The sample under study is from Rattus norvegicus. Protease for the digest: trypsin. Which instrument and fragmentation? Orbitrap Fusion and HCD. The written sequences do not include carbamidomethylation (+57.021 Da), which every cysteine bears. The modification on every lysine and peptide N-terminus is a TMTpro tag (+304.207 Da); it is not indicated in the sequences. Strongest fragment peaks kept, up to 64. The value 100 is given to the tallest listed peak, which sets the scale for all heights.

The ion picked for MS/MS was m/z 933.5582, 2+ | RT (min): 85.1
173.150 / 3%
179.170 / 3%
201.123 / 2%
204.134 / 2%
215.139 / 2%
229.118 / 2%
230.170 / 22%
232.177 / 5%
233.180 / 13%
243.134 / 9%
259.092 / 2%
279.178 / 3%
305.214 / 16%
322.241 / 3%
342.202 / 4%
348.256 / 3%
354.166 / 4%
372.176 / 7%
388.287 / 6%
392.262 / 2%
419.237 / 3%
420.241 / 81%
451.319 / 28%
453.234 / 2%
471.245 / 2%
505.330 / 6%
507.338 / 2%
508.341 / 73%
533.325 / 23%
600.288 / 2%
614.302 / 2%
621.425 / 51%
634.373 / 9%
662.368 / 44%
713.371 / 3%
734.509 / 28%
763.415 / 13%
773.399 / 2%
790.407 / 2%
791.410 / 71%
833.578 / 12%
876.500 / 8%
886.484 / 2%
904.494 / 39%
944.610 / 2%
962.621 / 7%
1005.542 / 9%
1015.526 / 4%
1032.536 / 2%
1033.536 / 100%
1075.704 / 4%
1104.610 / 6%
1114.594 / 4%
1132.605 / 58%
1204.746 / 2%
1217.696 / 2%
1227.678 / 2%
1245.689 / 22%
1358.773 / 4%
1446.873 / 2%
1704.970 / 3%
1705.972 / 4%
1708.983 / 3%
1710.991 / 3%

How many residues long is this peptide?
A total of 11 residues.

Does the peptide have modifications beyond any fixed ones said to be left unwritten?
No, nothing to report.

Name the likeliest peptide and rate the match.
DLEELEVILGK [almost certain]

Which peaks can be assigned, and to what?
int EV-CO 201.123; int LE-CO 215.139; int EV 229.118; int LE 243.134; int EE 259.092; tag ion 305.214; int LEV 342.202; int LEE-H2O 354.166; int LEE 372.176; b1 420.241; y1 451.319; int ELEV 471.245; a2 505.330; y2 508.341; b2 533.325; y3 621.425; a3 634.373; b3 662.368; y4 734.509; a4 763.415; b4-H2O 773.399; b4 791.410; y5 833.578; a5 876.500; b5-H2O 886.484; b5 904.494; y6-H2O 944.610; y6 962.621; a6 1005.542; b6-H2O 1015.526; b6 1033.536; y7 1075.704; a7 1104.610; b7-H2O 1114.594; b7 1132.605; y8 1204.746; a8 1217.696; b8-H2O 1227.678; b8 1245.689; b9 1358.773; y10 1446.873

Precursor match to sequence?
By calculation the m/z is 933.5576, which means an error of +0.6 ppm.